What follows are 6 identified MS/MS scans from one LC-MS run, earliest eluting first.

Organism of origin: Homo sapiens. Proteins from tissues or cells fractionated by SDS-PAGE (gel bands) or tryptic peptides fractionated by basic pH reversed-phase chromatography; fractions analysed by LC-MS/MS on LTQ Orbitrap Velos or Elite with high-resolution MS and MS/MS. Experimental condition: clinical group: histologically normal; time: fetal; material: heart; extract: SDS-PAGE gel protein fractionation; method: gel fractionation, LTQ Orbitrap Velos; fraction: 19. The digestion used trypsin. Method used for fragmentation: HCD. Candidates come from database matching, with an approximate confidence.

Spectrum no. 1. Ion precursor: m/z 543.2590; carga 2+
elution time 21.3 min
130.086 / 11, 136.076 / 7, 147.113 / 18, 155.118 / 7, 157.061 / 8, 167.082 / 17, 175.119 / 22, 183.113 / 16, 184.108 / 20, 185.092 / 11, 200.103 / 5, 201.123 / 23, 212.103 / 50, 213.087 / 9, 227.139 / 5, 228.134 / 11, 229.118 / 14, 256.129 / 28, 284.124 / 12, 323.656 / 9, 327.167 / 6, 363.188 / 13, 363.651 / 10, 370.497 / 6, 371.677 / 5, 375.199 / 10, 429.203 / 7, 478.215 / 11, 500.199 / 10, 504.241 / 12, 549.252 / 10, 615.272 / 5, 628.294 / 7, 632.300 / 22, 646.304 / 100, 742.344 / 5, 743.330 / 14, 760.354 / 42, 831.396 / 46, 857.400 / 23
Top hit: IDPNPADSQ(+0.98)K
P(correct): 99%
Peak assignments: 147.113 y1; 363.188 y3; 478.215 y4; 549.252 y5; 646.304 y6; 323.656 y6++; 760.354 y7; 857.400 y8; 429.203 y8++; 229.118 b2; 130.086 y1-NH3; 628.294 y6-H2O; 742.344 y7-H2O; 201.123 a2; 184.108 internal-PN-CO; 185.092 internal-DP-CO; 212.103 internal-PN; 213.087 internal-DP; 284.124 internal-PAD; 500.199 internal-PADSQ(+0.98)

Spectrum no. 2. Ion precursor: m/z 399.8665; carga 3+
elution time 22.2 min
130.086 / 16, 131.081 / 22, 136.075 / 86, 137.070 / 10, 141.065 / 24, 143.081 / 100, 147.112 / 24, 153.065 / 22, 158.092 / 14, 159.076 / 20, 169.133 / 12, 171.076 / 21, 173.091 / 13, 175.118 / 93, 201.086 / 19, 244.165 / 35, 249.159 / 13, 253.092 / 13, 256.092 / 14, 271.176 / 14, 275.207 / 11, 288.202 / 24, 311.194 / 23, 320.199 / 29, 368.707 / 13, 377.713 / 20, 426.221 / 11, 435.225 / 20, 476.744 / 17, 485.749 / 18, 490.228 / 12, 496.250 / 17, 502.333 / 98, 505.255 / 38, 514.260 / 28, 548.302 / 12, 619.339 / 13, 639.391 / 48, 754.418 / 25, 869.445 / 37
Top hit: (+42.01)-GAGTDDHTLIR
P(correct): 99%
Peak assignments: 175.118 y1; 288.202 y2; 502.333 y4; 639.391 y5; 320.199 y5++; 754.418 y6; 377.713 y6++; 869.445 y7; 435.225 y7++; 485.749 y8++; 514.260 y9++; 171.076 b2; 158.092 y1-NH3; 271.176 y2-NH3; 311.194 y5-H2O++; 368.707 y6-H2O++; 426.221 y7-H2O++; 476.744 y8-H2O++; 505.255 y9-H2O++; 153.065 b2-H2O; 143.081 a2; 131.081 internal-GT-CO; 141.065 internal-GT-H2O; 159.076 internal-GT; 253.092 internal-DH

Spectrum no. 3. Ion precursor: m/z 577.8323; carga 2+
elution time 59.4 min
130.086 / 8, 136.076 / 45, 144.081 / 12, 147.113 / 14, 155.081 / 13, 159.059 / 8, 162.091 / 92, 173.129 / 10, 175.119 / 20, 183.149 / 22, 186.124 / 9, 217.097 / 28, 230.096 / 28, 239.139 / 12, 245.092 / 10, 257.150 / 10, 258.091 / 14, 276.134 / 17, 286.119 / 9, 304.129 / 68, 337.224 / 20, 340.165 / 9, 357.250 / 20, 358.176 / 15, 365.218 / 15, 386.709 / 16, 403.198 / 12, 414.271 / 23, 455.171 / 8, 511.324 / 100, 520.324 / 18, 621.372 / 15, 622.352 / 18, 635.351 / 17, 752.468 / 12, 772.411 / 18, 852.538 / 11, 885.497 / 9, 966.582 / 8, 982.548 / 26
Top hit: (+42.01)-FNVIQPGPIK
P(correct): 99%
Peak assignments: 147.113 y1; 357.250 y3; 414.271 y4; 511.324 y5; 752.468 y7; 304.129 b2; 403.198 b3; 130.086 y1-NH3; 622.352 y6-NH3; 286.119 b2-H2O; 162.091 a1; 276.134 a2; 155.081 internal-PG; 365.218 internal-PGPI

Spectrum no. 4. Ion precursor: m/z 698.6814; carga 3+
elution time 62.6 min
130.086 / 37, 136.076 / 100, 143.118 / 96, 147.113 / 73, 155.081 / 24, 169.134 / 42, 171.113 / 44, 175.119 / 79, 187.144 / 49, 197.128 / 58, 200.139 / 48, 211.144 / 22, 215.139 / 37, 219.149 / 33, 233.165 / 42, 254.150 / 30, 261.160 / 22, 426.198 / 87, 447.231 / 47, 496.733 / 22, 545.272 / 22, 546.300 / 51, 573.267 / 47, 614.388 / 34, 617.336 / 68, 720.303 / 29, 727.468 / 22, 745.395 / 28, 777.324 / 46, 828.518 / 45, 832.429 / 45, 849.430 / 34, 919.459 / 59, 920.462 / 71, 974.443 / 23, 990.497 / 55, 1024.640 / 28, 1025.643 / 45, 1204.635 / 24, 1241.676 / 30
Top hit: (+42.01)-LGNDFMGITLASSQAVSNAR
P(correct): 99%
Peak assignments: 175.119 y1; 447.231 y4; 546.300 y5; 617.336 y6; 745.395 y7; 832.429 y8; 919.459 y9; 990.497 y10; 1204.635 y12; 720.303 b6; 777.324 b7

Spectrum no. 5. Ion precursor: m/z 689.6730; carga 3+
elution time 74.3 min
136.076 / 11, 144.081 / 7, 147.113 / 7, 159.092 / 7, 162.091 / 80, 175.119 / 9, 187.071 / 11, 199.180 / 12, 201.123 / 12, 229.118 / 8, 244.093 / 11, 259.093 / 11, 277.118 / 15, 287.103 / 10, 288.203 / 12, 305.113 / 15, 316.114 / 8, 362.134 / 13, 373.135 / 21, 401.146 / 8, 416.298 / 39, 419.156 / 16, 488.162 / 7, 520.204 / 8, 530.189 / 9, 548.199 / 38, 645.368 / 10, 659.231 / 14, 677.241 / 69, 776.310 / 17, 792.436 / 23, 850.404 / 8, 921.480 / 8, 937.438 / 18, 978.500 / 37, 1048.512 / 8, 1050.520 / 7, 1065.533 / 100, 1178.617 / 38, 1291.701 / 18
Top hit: (+42.01)-FDGGEEVLISGEFNDLRK
P(correct): 99%
Peak assignments: 147.113 y1; 416.298 y3; 645.368 y5; 792.436 y6; 921.480 y7; 978.500 y8; 1065.533 y9; 1178.617 y10; 1291.701 y11; 305.113 b2; 362.134 b3; 419.156 b4; 548.199 b5; 677.241 b6; 776.310 b7; 1048.512 y9-NH3; 287.103 b2-H2O; 401.146 b4-H2O; 530.189 b5-H2O; 659.231 b6-H2O; 162.091 a1; 277.118 a2; 520.204 a5; 187.071 internal-GE; 201.123 internal-IS; 229.118 internal-EV; 244.093 internal-GGE; 259.093 internal-EE; 316.114 internal-GEE; 373.135 internal-GGEE

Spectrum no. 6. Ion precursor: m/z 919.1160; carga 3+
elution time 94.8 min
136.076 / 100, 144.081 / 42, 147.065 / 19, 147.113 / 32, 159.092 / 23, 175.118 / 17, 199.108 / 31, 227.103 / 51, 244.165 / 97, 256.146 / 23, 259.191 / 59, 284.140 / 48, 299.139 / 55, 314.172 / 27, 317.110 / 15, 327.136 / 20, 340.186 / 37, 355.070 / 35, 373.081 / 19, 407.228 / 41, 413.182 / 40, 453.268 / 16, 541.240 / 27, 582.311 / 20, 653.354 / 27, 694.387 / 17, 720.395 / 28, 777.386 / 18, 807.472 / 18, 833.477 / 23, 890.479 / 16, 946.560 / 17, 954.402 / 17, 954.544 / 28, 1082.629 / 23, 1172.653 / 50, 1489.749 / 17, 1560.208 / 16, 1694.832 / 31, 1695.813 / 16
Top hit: YYQSPWEQAISNDPELLEALYPK picked at isotope +1
P(correct): 90%
Peak assignments: 147.113 y1; 244.165 y2; 407.228 y3; 720.395 y6; 833.477 y7; 946.560 y8; 1172.653 y10; 327.136 b2; 954.402 b7; 299.139 a2; 199.108 internal-PE-CO; 227.103 internal-PE; 256.146 internal-PW-CO; 284.140 internal-PW; 314.172 internal-LEA; 317.110 internal-SND; 340.186 internal-PEL; 413.182 internal-PWE; 453.268 internal-PELL; 541.240 internal-PWEQ; 582.311 internal-PELLE; 653.354 internal-PELLEA; 136.076 Y immonium; 159.092 W immonium